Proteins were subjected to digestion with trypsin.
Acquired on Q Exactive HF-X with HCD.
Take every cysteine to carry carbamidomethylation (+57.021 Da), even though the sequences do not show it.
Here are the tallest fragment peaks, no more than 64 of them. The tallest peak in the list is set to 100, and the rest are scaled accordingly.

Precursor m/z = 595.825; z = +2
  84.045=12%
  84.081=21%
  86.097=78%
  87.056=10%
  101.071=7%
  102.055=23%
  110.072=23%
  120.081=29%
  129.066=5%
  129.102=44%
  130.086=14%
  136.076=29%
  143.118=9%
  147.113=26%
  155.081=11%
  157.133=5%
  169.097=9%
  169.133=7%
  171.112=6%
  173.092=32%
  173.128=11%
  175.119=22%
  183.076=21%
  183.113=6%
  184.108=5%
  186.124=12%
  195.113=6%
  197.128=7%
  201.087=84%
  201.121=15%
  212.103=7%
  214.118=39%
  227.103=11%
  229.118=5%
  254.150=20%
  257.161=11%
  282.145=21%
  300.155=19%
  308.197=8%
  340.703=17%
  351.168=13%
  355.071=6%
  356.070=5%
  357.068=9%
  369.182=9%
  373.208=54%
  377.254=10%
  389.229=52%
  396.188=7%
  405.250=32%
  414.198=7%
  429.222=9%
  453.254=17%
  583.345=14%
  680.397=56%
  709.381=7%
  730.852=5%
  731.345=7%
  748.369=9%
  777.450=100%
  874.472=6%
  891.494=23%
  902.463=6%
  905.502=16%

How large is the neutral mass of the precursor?
1189.635 Da, where the mass equals 2 times (m/z − 1.00728).

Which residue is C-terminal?
Lysine [K].

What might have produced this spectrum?
* EAVNPPPIPEK (99%)

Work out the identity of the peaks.
mz,ion
84.05,immonium E-H2O
84.08,immonium K-NH3
86.10,immonium L/I
87.06,immonium N
102.06,a1
129.10,y1-H2O
130.09,y1-NH3
143.12,AV-CO internal
147.11,y1
171.11,AV internal
173.09,a2
183.08,b2-H2O
184.11,NP-CO internal
186.12,VN-CO internal
195.11,PP internal
201.09,b2
212.10,NP internal
214.12,VN internal
227.10,PE internal
282.15,b3-H2O
300.16,b3
308.20,PPI internal
340.70,y6²⁺
373.21,y3
389.23,y7²⁺
396.19,b4-H2O
405.25,PPPI internal
414.20,b4
583.35,y5
680.40,y6
777.45,y7
874.47,y8-NH3
891.49,y8

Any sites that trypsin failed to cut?
Zero.

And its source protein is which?
SH3 domain-containing protein (Esi_0058_0097, D7G4U8), residues 11 to 21.

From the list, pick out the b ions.
b2, b3 and b4.